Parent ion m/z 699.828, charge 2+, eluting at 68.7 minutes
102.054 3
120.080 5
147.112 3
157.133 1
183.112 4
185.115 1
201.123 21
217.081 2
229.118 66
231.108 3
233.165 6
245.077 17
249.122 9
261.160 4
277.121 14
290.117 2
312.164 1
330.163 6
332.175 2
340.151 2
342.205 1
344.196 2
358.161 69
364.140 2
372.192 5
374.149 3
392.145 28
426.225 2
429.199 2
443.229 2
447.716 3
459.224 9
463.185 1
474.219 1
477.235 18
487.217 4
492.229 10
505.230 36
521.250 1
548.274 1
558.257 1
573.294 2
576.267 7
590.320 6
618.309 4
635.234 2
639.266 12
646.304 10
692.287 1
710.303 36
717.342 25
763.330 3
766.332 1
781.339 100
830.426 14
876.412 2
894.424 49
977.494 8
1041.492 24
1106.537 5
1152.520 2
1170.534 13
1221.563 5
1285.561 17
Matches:
* IDEFIAAM(+15.99)TDEK	0.99
Mods: oxidation on M8 | Calculated mass: 1397.6384 Da | Bond coverage: 9 of 11 | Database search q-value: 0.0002 | Protein: F-BAR domain-containing protein (HPBE_LOCUS9834, A0A3P7ZEG5) | Protein's organism: Heligmosomoides polygyrus
Peak labels:
- immonium E, 102.05
- immonium F, 120.08
- y1, 147.11
- a2, 201.12
- int(TD), 217.08
- b2, 229.12
- int(FI-CO), 233.17
- int(DE), 245.08
- int(EF-CO), 249.12
- int(FI), 261.16
- int(EF), 277.12
- int(AAM(+15.99)), 290.12
- a3, 330.16
- b3-H2O, 340.15
- b3, 358.16
- int(DEF), 392.15
- y8^2, 447.72
- y4-H2O, 474.22
- a4, 477.24
- b4-H2O, 487.22
- y4, 492.23
- b4, 505.23
- y9^2, 521.25
- a5, 590.32
- b5, 618.31
- y5, 639.27
- y6-CH4SO, 646.30
- y6-H2O, 692.29
- y6, 710.30
- y7-CH4SO, 717.34
- y7-H2O, 763.33
- y7, 781.34
- y8-CH4SO, 830.43
- y8-H2O, 876.41
- y8, 894.42
- y9-CH4SO, 977.49
- y9, 1041.49
- y10-CH4SO, 1106.54
- y10-H2O, 1152.52
- y10, 1170.53
- y11-CH4SO, 1221.56
- y11, 1285.56

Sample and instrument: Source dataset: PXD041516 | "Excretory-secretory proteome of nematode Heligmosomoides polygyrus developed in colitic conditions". Taxonomy: Heligmosomoides polygyrus bakeri. Sample conditions: material: excretory-secretory products; time: L4 stage (6 days post infection). Digestion enzyme: trypsin. The data come from LTQ Orbitrap Elite.